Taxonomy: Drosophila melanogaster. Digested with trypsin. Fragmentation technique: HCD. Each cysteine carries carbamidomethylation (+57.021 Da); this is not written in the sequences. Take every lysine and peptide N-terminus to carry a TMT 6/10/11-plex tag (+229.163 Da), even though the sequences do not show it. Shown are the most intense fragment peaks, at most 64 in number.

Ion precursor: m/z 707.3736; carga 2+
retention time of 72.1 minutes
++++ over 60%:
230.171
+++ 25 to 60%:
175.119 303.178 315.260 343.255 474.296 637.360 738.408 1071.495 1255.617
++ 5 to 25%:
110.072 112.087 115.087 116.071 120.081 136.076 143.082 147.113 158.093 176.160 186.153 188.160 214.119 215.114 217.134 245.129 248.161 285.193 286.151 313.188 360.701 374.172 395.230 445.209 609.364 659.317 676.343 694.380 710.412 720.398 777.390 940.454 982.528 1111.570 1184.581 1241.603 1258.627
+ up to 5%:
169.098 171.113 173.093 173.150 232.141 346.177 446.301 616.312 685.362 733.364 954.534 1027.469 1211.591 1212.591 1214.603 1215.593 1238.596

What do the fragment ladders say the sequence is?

The precursor appears at m/z 707.3736 with charge 2+; its neutral mass is 1412.733 Da.

From a start of water plus a proton (19.018), the y ions read from the C-terminal end:
y1 175.119: +156.101 = R
y2 232.141: +57.022 = G
y3 303.178: +71.037 = A
y? 676.343: +373.165 = a gap (residues unknown)
y? 777.390: +101.047 = T
y? 940.454: +163.064 = Y
y? 1071.495: +131.041 = M
From the final y ion to the whole peptide (MH+): 342.24 = L/I with the terminal +229.16

b ladder, read from the N-terminal end, beginning with a proton (1.007):
b1 343.255: +342.248 = L/I with the terminal +229.16
b2 474.296: +131.041 = M
b3 637.360: +163.064 = Y
b4 738.408: +101.048 = T
b6 982.528: +244.120 = a gap consistent with F + P, or L/I + M
b7 1111.570: +129.042 = E
Beyond the last b ion, up to the whole peptide (MH+, less water): 284.16 = a gap consistent with Q + R

What the steps support is LMYT<gap 244.120>EAGR; they leave the rest open. Leu and Ile weigh the same, so both are written L.

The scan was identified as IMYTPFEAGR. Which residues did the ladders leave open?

PF accounts for the 244.120 gap (calc. 244.121).
Calculated mass 1412.733 Da; observed 1412.733 Da.

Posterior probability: 0.99
Labelled peaks: [(112.087, "Imm-R-NH3"), (120.081, "Imm-F"), (136.076, "Imm-Y"), (158.093, "y1-NH3"), (175.119, "y1"), (215.114, "y2-NH3"), (217.134, "int(PF-CO)"), (230.171, "cleaved tag"), (232.141, "y2"), (245.129, "int(PF)"), (286.151, "y3-NH3"), (303.178, "y3"), (315.260, "a1"), (343.255, "b1"), (346.177, "int(TPF)"), (374.172, "int(PFE)"), (445.209, "int(PFEA)"), (446.301, "a2"), (474.296, "b2"), (609.364, "a3"), (637.360, "b3"), (659.317, "y6-NH3"), (676.343, "y6"), (710.412, "a4"), (720.398, "b4-H2O"), (738.408, "b4"), (777.390, "y7"), (940.454, "y8"), (954.534, "a6"), (982.528, "b6"), (1071.495, "y9"), (1111.570, "b7")]